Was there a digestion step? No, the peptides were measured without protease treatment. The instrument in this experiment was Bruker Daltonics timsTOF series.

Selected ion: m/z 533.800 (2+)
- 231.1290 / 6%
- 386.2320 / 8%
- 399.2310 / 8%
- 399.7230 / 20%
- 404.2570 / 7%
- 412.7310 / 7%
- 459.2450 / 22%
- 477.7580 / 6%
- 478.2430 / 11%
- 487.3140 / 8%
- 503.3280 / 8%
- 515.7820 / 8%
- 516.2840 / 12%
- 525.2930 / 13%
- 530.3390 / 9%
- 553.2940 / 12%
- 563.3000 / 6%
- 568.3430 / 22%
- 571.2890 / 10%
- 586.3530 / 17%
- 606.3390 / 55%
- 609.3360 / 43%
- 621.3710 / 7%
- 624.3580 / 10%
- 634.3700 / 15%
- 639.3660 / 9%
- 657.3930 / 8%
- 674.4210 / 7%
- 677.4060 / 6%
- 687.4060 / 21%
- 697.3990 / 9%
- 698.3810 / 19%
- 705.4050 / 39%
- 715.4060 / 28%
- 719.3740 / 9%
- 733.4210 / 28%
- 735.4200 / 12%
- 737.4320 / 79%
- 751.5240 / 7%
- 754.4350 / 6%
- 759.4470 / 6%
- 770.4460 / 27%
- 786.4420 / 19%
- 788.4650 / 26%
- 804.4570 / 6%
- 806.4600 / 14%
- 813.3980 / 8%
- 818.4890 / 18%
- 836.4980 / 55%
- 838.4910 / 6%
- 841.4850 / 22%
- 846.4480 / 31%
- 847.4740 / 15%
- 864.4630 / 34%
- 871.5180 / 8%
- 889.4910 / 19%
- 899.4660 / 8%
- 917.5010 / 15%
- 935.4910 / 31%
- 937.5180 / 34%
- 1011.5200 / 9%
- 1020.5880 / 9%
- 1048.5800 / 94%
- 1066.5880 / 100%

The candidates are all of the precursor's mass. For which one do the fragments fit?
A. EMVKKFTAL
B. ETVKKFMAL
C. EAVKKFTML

B, which is ETVKKFMAL. Totals of matched b and y ions: 3 for A, 7 for B and 4 for C.

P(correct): 0.99
Peak identities: y5 at 609.3360, y6 at 737.4320, y7 at 836.4980, b5 at 586.3530, b6 at 733.4210, b7 at 864.4630, b8 at 935.4910, b5-H2O at 568.3430, b6-H2O at 715.4060, b7-H2O at 846.4480, b8-H2O at 917.5010, b8-H2O++ at 459.2450, parent-NH3++ at 525.2930, parent at 1066.5880, int KKF at 404.2570, int KFMA at 478.2430, int VKKF at 503.3280